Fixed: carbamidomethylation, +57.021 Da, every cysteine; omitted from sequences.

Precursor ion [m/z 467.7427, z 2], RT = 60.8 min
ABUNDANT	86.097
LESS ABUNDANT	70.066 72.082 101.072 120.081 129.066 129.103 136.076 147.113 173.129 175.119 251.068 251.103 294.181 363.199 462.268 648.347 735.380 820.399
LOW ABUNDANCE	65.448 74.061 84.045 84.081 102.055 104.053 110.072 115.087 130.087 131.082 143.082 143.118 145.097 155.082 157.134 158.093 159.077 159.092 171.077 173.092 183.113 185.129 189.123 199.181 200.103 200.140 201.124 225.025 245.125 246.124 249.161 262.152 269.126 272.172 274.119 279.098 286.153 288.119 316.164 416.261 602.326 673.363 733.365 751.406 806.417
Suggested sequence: GAASWVTSR (very high)
PTMs: none
Formula: C40H63N13O13
Monoisotopic mass: 933.4668 Da
Mass error: +4.3 ppm
Bonds covered: 7 of 8
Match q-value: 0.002
Neutral mass: 933.471 Da
Order not shown by the fragments: G1-A2
Explained peaks: 72.082 is imm V, 74.061 is imm T, 101.072 is a2+, 129.066 is b2+, 158.093 is y1-NH3+, 159.092 is imm W, 175.119 is y1+, 200.103 is b3+, 245.125 is y2-NH3+, 262.152 is y2+, 269.126 is b4-H2O+, 316.164 is y5-NH3++, 363.199 is y3+, 462.268 is y4+, 648.347 is y5+, 735.380 is y6+, 806.417 is y7+

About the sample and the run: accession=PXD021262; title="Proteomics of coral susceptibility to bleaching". Sample conditions: organism: Montipora capitata; material: coral tissue and skeletal matrix. The peptides come from proteins digested with trypsin. Measured on Q Exactive (HCD).